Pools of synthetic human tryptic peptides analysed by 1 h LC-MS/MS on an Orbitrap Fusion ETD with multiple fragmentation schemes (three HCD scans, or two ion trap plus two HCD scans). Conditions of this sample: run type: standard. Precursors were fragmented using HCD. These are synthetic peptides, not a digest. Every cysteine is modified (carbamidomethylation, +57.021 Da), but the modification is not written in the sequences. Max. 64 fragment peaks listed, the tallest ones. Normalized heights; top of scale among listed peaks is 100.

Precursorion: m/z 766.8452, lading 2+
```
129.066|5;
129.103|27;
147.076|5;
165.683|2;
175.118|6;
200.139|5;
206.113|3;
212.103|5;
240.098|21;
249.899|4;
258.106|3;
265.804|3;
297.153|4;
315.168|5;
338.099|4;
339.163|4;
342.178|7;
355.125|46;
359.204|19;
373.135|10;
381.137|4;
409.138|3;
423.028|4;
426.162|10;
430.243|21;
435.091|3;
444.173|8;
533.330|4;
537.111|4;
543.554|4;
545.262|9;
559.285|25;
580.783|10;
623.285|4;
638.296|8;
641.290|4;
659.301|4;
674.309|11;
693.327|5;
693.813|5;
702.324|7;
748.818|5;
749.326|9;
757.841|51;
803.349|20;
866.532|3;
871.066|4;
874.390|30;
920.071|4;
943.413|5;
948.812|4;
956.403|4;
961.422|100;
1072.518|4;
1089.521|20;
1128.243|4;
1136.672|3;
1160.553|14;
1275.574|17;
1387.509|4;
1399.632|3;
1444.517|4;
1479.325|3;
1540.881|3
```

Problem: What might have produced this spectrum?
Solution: EQDAKSAEDEAPSR, probability 0.99

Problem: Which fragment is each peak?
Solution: y1 175.118; int AK 200.139; b2-H2O 240.098; b2 258.106; int DAK 315.168; y3-NH3 342.178; b3-H2O 355.125; y3 359.204; b3 373.135; b4-H2O 426.162; y4 430.243; b4 444.173; y10^2 545.262; y5 559.285; y11^2 580.783; y12^2 638.296; b6-H2O 641.290; b6 659.301; y6 674.309; y13-H2O^2 693.327; y13-NH3^2 693.813; y13^2 702.324; parent-H2O^2 757.841; y7 803.349; y8 874.390; y9-H2O 943.413; b9-H2O 956.403; y9 961.422; y10 1089.521; y11 1160.553; y12 1275.574

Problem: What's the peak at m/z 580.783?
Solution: At m/z 580.783: y11^2, corresponding to the last 11 residues (AKSAEDEAPSR), charge 2+.

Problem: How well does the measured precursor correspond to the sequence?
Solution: A theoretical m/z of 766.8448 puts the error at +0.5 ppm.

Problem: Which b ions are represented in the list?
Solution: b2, b3, b4 and b6.